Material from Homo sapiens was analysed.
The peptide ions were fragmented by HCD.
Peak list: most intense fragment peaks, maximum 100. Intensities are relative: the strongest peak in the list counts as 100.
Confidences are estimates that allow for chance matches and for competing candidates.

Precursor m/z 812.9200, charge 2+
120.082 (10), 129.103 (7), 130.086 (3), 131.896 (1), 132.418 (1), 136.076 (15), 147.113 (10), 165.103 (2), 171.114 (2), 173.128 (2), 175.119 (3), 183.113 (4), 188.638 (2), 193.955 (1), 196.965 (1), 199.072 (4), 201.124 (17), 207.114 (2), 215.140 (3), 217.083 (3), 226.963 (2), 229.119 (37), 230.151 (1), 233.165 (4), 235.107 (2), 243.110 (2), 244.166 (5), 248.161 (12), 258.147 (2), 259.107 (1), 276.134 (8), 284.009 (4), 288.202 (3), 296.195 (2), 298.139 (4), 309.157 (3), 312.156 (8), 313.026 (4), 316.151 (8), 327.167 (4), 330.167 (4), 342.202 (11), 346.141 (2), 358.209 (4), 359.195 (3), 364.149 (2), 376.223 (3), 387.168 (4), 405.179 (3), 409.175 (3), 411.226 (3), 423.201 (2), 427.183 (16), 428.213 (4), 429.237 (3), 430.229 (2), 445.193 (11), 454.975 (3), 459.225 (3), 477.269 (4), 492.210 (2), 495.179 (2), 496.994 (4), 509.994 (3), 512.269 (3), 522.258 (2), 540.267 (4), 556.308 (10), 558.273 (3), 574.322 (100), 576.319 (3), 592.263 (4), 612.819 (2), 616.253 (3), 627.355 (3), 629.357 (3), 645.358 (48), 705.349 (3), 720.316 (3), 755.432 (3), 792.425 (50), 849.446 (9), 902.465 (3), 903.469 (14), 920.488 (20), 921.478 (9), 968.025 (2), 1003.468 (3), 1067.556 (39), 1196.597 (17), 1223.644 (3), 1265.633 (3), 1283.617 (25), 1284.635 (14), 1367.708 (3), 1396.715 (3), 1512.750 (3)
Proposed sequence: IDLSEFQFAPTQTK
How sure: 99%
Runners-up: nothing close
Formula: C74H113N17O24 | Share of listed intensity explained: 75% | Protein: Band 4.1-like protein 2 (EPB41L2, O43491) | Location: 356-369 | Species: Homo sapiens | Observed mass: 1623.825 Da | Order taken from the database: I1-D2
Interpreted peaks: y1 (147.11) | y2 (248.16) | y3 (376.22) | y4 (477.27) | y5 (574.32) | y6 (645.36) | y7 (792.43) | y8 (920.49) | y9 (1067.56) | y10 (1196.60) | y11 (1283.62) | y12 (1396.72) | b2 (229.12) | b3 (342.20) | b4 (429.24) | b5 (558.27) | b6 (705.35) | y1-18 (129.10) | y1-17 (130.09) | y2-18 (230.15) | y3-18 (358.21) | y3-17 (359.20) | y5-18 (556.31) | y6-18 (627.36) | y8-18 (902.47) | y8-17 (903.47) | y11-18 (1265.63) | b4-18 (411.23) | b5-18 (540.27) | a2 (201.12) | int SE-18 (199.07) | int SE (217.08) | int FQ (276.13) | int DLS-18 (298.14) | int PTQ-18 (309.16) | int LSE-18 (312.16) | int DLS (316.15) | int PTQ (327.17) | int LSE (330.17) | int SEF-18 (346.14) | int SEF (364.15) | int EFQ-18 (387.17) | int EFQ (405.18) | int FQF (423.20) | int PTQT (428.21) | int DLSE (445.19) | int SEFQ (492.21) | immonium F (120.08)